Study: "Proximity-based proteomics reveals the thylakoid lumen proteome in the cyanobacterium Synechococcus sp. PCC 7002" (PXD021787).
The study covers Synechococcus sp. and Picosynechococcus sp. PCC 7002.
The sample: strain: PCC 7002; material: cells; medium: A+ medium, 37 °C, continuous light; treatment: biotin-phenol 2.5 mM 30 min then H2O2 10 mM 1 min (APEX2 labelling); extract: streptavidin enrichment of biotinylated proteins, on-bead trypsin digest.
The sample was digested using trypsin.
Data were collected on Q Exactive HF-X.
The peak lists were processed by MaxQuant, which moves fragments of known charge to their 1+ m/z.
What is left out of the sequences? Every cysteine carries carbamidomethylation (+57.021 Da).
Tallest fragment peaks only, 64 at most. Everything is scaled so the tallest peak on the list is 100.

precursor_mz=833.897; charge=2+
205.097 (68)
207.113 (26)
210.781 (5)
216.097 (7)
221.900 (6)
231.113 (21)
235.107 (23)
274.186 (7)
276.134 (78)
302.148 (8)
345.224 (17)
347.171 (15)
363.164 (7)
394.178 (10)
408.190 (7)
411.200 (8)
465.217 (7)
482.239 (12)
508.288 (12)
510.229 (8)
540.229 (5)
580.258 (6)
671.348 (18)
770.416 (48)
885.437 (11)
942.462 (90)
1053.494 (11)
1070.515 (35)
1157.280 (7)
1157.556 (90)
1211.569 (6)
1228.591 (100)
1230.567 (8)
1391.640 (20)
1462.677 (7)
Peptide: GFAYASQGDVYYAVR
Posterior probability: 0.99
Runners-up: n/a
Mods: none
Elemental formula: C77H107N19O23
Theoretical neutral mass: 1665.7787 Da
Matched intensity: 85%
Backbone bonds with an ion: 12 of 14
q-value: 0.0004
Neutral mass: 1665.779 Da
Stretches of unproven order: G1-F2, V14-R15
Peaks accounted for:
- 205.097: b2
- 207.113: internal AY-CO
- 216.097: internal SQ
- 235.107: internal AY
- 274.186: y2
- 276.134: b3
- 345.224: y3
- 482.239: a5
- 508.288: y4
- 510.229: b5
- 671.348: y5
- 770.416: y6
- 885.437: y7
- 942.462: y8
- 1053.494: y9-NH3
- 1070.515: y9
- 1157.556: y10
- 1211.569: y11-NH3
- 1228.591: y11
- 1391.640: y12
- 1462.677: y13